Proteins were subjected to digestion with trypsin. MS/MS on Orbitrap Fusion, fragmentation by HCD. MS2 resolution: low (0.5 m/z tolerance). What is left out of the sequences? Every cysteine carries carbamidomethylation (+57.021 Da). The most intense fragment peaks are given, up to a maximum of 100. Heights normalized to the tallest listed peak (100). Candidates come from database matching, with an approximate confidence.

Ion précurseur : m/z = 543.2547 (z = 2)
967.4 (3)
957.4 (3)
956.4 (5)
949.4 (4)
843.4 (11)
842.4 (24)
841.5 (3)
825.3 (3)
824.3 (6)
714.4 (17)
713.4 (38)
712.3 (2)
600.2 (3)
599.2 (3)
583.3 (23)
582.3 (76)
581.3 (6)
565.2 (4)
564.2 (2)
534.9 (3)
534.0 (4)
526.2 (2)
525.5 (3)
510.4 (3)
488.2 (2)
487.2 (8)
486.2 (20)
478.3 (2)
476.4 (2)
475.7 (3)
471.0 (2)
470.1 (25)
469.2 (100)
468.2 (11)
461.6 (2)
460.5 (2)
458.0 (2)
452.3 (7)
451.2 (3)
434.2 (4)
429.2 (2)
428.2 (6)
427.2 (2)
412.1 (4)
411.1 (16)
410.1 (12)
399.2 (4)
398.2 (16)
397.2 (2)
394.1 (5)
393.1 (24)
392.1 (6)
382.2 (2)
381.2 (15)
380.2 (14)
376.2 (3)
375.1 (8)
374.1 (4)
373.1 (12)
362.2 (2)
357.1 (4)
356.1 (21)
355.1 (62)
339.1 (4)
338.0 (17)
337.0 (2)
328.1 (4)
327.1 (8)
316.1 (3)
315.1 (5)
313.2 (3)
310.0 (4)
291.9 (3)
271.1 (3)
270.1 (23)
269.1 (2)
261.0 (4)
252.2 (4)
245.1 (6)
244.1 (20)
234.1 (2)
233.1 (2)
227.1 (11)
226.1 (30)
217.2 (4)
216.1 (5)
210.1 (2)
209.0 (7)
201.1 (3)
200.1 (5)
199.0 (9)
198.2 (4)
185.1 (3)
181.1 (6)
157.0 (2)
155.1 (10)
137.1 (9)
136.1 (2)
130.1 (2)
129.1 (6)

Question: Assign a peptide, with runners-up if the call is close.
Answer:
1) ENEMLAQDK[+8.0142]	firm

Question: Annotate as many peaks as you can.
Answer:
  155.1 y1 +K[+8.0142]
  270.1 y2 +D
  398.2 y3 +Q
  469.2 y4 +A
  582.3 y5 +L
  713.4 y6 +M
  842.4 y7 +E
  956.4 y8 +N
  244.1 b2 +EN
  373.1 b3 +E
  137.1 y1-H2O
  252.2 y2-H2O
  380.2 y3-H2O
  381.2 y3-NH3
  226.1 b2-H2O
  355.1 b3-H2O
  486.2 b4-H2O
  599.2 b5-H2O
  216.1 a2
  374.1 b3 isotope
  382.2 y3-NH3 isotope
  399.2 y3 isotope
  470.1 y4 isotope
  583.3 y5 isotope
  714.4 y6 isotope
  843.4 y7 isotope
  957.4 y8 isotope

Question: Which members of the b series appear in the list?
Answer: b2 and b3.

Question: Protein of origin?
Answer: Heat shock protein homolog SSE1 (SSE1, P32589), residues 554 to 562.

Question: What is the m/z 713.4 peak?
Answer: That's y6 at m/z 713.4, in other words the last 6 residues (MLAQDK), charge 1+.